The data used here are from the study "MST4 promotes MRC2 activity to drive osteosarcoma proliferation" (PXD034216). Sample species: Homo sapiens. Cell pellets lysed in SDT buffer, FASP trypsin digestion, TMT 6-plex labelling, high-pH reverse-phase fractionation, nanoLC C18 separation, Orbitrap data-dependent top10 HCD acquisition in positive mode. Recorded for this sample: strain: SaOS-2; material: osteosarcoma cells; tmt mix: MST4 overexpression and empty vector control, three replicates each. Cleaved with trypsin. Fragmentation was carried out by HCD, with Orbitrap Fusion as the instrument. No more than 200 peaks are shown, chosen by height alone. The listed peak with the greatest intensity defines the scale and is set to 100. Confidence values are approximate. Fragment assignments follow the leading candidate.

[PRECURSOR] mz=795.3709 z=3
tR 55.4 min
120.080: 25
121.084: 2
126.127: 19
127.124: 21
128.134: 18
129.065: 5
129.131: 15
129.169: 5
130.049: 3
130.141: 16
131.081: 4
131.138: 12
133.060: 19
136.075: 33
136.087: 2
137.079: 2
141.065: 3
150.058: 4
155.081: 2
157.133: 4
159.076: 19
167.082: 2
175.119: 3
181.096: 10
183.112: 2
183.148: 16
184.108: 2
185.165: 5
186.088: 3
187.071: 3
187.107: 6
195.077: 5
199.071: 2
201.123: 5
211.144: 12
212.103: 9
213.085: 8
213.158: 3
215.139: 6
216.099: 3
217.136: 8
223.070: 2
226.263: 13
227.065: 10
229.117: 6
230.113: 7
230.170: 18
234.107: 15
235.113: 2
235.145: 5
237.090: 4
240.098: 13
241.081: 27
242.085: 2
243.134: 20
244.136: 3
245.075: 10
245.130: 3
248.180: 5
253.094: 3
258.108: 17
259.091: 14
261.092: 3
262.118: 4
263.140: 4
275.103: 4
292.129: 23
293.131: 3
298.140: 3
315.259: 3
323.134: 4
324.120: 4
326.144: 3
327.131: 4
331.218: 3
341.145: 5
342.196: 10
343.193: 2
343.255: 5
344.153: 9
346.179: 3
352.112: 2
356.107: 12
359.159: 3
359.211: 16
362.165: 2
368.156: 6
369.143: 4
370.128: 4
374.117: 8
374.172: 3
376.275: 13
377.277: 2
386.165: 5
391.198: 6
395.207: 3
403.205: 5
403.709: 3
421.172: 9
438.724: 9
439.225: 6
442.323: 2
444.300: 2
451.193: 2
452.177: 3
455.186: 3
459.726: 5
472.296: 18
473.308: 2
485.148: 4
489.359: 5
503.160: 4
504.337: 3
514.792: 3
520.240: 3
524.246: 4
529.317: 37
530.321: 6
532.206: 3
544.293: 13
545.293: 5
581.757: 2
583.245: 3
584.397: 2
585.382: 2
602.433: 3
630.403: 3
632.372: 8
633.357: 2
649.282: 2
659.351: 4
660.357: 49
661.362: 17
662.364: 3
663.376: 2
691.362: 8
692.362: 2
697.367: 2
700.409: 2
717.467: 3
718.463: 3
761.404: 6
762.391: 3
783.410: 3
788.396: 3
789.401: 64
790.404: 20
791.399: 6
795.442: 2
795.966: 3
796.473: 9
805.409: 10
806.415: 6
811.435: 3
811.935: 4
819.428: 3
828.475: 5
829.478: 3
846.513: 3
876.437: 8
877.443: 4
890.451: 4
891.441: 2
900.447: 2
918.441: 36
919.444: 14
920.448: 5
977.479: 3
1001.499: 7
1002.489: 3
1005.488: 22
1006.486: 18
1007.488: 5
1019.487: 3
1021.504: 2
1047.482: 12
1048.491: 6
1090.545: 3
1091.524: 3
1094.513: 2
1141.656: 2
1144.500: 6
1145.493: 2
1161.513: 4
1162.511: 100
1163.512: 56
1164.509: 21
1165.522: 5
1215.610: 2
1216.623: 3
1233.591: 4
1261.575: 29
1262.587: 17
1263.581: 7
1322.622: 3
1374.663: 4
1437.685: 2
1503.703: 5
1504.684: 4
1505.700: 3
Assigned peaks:
- y2, 133.060
- y3, 234.107
- y4, 362.165
- b1, 359.211
- b2, 472.296
- b3, 529.317
- b4, 660.357
- b5, 789.401
- b6, 918.441
- b7, 1047.482
- b8, 1162.511
- b9, 1261.575
- b10, 1374.663
- b11, 1503.703
- y3-H2O, 216.099
- y4-H2O, 344.153
- b8-H2O, 1144.500
- a1, 331.218
- a2, 444.300
- a5, 761.404
- a6, 890.451
- a7, 1019.487
- a9, 1233.591
- internal TG-CO, 131.081
- internal TG-H2O, 141.065
- internal TG, 159.076
- internal VI-CO, 185.165
- internal EV-CO, 201.123
- internal QT-H2O, 212.103
- internal VI, 213.158
- internal IE-CO, 215.139
- internal ED-H2O, 227.065
- internal EV, 229.117
- internal QT, 230.113
- internal VY-CO, 235.145
- internal QE-H2O, 240.098
- internal EE-H2O, 241.081
- internal IE, 243.134
- internal ED, 245.075
- internal QE, 258.108
- internal EE, 259.091
- internal ME, 261.092
- internal VY, 263.140
- internal YQ, 292.129
- internal EED-H2O, 356.107
- internal QEQ-H2O, 368.156
- internal EED, 374.117
- internal QEQ, 386.165
- internal VYQ, 391.198
- internal YQE, 421.172
- internal EEED, 503.160
- internal EVYQ, 520.240
- imm. Y, 136.075
- whole tag, 230.170
- reporter ion, 126.127
- reporter ion, 127.124
- reporter ion, 128.134
- reporter ion, 129.131
- reporter ion, 130.141
- reporter ion, 131.138
- imm. Y isotope, 137.079
- y3 isotope, 235.113
- internal EE-H2O isotope, 242.085
- internal IE isotope, 244.136
- internal YQ isotope, 293.131
- b3 isotope, 530.321
- b4 isotope, 661.362
- b4 2nd isotope, 662.364
- b5 isotope, 790.404
- b6 isotope, 919.444
- b6 2nd isotope, 920.448
- b7 isotope, 1048.491
- b8 isotope, 1163.512
- b8 2nd isotope, 1164.509
- b8 3rd isotope, 1165.522
- b9 isotope, 1262.587
- b9 2nd isotope, 1263.581
Match: [TMT6plex]-ELGMEEEDVIEVYQEQTGG
How sure: very high, 99%
Elemental formula: C98[13C]4H159N22[15N]O40S
Theoretical neutral mass: 2383.0940 Da
Mass error: -1.3 ppm
Neutral mass: 2383.091 Da
Peptide ends: one end was not made by the enzyme
Order not shown by the fragments: V12-E15